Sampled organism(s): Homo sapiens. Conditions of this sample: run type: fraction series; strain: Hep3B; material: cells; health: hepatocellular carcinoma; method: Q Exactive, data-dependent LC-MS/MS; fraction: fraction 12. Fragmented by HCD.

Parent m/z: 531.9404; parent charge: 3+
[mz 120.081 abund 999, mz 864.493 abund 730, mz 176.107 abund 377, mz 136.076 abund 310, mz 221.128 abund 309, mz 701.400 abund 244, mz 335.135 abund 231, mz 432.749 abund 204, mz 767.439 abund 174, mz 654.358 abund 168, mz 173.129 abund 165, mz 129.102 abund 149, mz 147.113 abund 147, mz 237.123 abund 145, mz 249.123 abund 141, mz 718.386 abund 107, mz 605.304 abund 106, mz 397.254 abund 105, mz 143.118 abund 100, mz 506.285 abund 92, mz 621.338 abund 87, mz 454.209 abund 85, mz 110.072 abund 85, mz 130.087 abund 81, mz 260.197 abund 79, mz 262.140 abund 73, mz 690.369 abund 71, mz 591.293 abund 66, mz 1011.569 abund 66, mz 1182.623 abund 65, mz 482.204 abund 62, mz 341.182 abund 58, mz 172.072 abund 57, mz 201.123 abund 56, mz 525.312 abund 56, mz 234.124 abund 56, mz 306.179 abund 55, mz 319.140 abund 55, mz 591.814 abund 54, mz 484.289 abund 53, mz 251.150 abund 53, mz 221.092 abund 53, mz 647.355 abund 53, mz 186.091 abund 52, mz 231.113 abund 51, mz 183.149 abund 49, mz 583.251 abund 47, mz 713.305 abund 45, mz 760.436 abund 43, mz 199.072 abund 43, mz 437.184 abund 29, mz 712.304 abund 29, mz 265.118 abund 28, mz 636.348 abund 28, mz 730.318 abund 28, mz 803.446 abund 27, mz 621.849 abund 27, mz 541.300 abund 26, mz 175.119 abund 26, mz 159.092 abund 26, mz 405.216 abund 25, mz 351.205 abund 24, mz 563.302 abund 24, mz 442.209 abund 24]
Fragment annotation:
mz,ion
147.113,y1 +K
260.197,y2 +L
397.254,y3 +H
525.312,y4 +Q
654.358,y5 +E
767.439,y6 +L
864.493,y7 +P
432.749,y7^2
1011.569,y8 +F
506.285,y8^2
563.302,y9^2 +N
1182.623,y10 +G
591.814,y10^2
249.123,b2 +FT
583.251,b5 +YGN
730.318,b6 +F
129.102,y1-H2O
130.087,y1-NH3
636.348,y5-H2O
231.113,b2-H2O
712.304,b6-H2O
221.128,a2
172.072,internal GN
221.092,internal YG
237.123,internal TY-CO
251.150,internal HL
265.118,internal TY
319.140,internal GNF
335.135,internal YGN
482.204,internal YGNF
605.304,internal PLEQH
718.386,internal PLEQHL
110.072,imm(H)
120.081,imm(F)
136.076,imm(Y)
Best match: FTYGNFPLEQHLK - confident, 99%
Bond coverage: 11 of 12
Precursor neutral mass: 1592.799 Da